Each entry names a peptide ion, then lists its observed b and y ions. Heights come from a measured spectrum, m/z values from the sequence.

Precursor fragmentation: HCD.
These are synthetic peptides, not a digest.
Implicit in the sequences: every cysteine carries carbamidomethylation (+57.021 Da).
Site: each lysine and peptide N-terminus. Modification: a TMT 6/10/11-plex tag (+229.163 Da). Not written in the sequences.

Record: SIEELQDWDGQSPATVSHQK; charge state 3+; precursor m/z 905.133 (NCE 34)
321.200   19 y3++, 364.716   11 y4++, 376.276   52 y1, 430.286   8 b2, 464.774   6 y6++, 504.334   50 y2,
548.819   52 y8++, 559.329   26 b3, 592.335   24 y9++, 641.393   35 y3, 684.875   19 y11++, 688.371   61 b4,
728.425   67 y4, 801.456   51 b5, 827.494   29 y5, 928.541   27 y6, 929.514   52 b6, 999.578   11 y7,
1044.541   100 b7, 1096.631   73 y8, 1183.663   22 y9, 1230.620   18 b8, 1345.647   31 b9, 1530.727   8 b11

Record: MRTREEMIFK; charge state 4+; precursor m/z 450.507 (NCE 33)
258.825   1 b4+++, 259.160   6 b2++, 262.176   8 y2++, 301.839   11 b5+++, 344.853   100 b6+++, 376.276   76 y1,
387.734   2 b4++, 388.534   32 b7+++, 426.228   12 b8+++, 452.255   4 b5++, 475.251   5 b9+++, 516.777   31 b6++,
523.344   98 y2, 582.297   29 b7++, 636.428   13 y3, 638.839   11 b8++, 641.855   2 y8++, 712.373   6 b9++,
767.469   5 y4

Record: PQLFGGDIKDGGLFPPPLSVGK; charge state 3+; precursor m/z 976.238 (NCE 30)
376.276   5 y1, 415.271   2 y6++, 433.297   8 y2, 455.282   4 b2, 463.797   12 y7++, 512.324   38 y8++,
532.366   4 y3, 568.366   5 b3, 585.858   3 y9++, 619.398   5 y4, 707.927   5 b9++, 715.434   5 b4,
732.482   1 y5, 765.440   30 b10++, 772.456   1 b5, 793.951   4 b11++, 822.461   9 b12++, 829.534   10 y6,
879.004   31 b13++, 926.587   19 y7, 935.564   2 y14++, 944.504   16 b7, 952.538   100 b14++, 992.106   15 y15++,
1001.064   11 b15++, 1023.640   63 y8, 1049.590   1 b16++, 1057.588   2 b8, 1078.130   1 y17++, 1106.641   6 y18++,
1154.659   2 b18++, 1170.708   10 y9, 1180.175   6 y19++, 1198.175   2 b19++, 1236.717   2 y20++, 1247.709   1 b20++,
1276.220   1 b21++, 1300.746   1 y21++, 1397.835   8 y12, 1512.862   1 y13, 1529.873   2 b10, 1757.000   2 b13,
1904.068   7 b14

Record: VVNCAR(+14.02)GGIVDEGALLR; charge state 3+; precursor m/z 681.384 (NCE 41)
175.119   100 y1, 265.176   1 y5++, 288.203   7 y2, 329.239   100 b1, 401.287   4 y3, 428.307   58 b2,
472.271   10 b6++, 472.324   2 y4, 500.782   2 b7++, 529.292   4 b8++, 529.346   31 y5, 542.350   66 b3,
585.834   13 b9++, 635.367   3 y12++, 635.369   10 b10++, 658.388   49 y6, 670.886   4 y13++, 692.882   65 b11++,
702.381   36 b4, 750.901   36 y14++, 757.403   13 b12++, 773.415   21 y7, 773.418   10 b5, 785.914   43 b13++,
807.923   5 y15++, 821.433   31 b14++, 857.457   14 y16++, 872.484   17 y8, 877.975   7 b15++, 934.517   13 b16++,
985.568   3 y9, 1042.589   5 y10, 1099.611   17 y11, 1570.821   3 b13, 1641.858   2 b14

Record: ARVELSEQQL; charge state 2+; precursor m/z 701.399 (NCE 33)
132.102   4 y1, 260.160   15 y2, 301.207   2 b1, 388.219   3 y3, 399.755   5 b5++, 443.271   6 b6++,
457.308   4 b2, 507.793   35 b7++, 556.377   2 b3, 571.822   64 b8++, 635.851   100 b9++, 685.419   8 b4,
798.503   4 b5, 885.536   4 b6, 1014.578   13 b7, 1142.637   15 b8

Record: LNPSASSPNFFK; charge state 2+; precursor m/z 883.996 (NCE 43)
343.254   100 b1, 376.276   61 y1, 457.297   86 b2, 523.344   32 y2, 554.350   7 b3, 641.382   16 b4,
670.413   14 y3, 712.419   11 b5, 784.456   5 y4, 799.451   10 b6, 881.508   25 y5, 886.483   6 b7,
968.540   5 y6, 1055.572   4 y7, 1097.579   3 b9, 1126.609   2 y8, 1213.641   1 y9, 1310.694   3 y10

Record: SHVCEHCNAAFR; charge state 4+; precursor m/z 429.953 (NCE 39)
175.119   49 y1, 227.634   21 b2++, 277.168   8 b3++, 317.202   35 b1, 322.187   30 y2, 327.159   4 b6+++,
357.184   20 b4++, 393.224   38 y3, 421.705   13 b5++, 438.201   7 y7++, 454.261   100 b2, 464.262   33 y4,
490.234   19 b6++, 553.330   33 b3, 578.305   27 y5, 582.737   5 y9++, 627.271   5 b8++, 713.360   10 b4,
738.335   26 y6, 842.403   28 b5, 875.394   4 y7

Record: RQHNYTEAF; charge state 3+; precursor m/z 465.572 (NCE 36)
166.086   91 y1, 237.123   14 y2, 326.198   12 b3++, 383.220   57 b4++, 386.271   6 b1, 464.751   45 b5++,
514.330   3 b2, 515.275   42 b6++, 579.796   100 b7++, 615.315   11 b8++, 651.389   4 b3, 765.432   6 b4,
928.495   3 b5

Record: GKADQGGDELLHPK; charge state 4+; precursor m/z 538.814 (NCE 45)
237.168   5 y2++, 305.697   3 y3++, 322.728   2 b2++, 358.247   2 b3++, 376.276   30 y1, 415.760   45 b4++,
473.328   95 y2, 479.790   6 b5++, 508.300   5 b6++, 536.811   6 b7++, 594.325   100 b8++, 610.387   2 y3,
658.846   60 b9++, 715.388   7 b10++, 830.514   4 b4, 1187.642   4 b8, 1316.685   3 b9

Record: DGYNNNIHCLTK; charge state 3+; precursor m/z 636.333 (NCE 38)
345.197   12 b1, 376.276   33 y1, 402.219   27 b2, 444.252   33 y5++, 477.323   53 y2, 565.282   32 b3,
579.281   11 b8++, 590.407   53 y3, 659.296   10 b9++, 679.325   33 b4, 750.438   100 y4, 793.368   48 b5,
887.497   49 y5, 907.411   95 b6, 1020.495   39 b7

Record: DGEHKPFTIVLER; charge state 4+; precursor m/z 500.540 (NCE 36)
175.119   16 y1, 304.162   3 y2, 334.664   27 b4++, 342.531   22 b5+++, 345.197   3 b1, 374.882   4 b6+++,
402.219   6 b2, 417.246   20 y3, 423.905   6 b7+++, 457.587   4 b8+++, 487.787   4 y8++, 513.293   100 b5++,
516.314   29 y4, 531.261   46 b3, 629.398   18 y5, 666.416   6 y9++, 668.320   7 b4, 685.877   4 b8++,
730.446   32 y6, 877.514   14 y7, 974.567   16 y8

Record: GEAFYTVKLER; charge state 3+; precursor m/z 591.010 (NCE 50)
175.119   86 y1, 287.192   21 b1, 304.162   10 y2, 416.234   96 b2, 417.246   21 y3, 437.290   1 y5++,
487.271   100 b3, 634.340   69 b4, 677.892   1 b8++, 678.398   1 y9++, 774.503   4 y4, 797.403   25 b5,
873.572   2 y5, 898.451   12 b6, 974.620   4 y6, 997.519   3 b7, 1137.683   3 y7, 1284.751   1 y8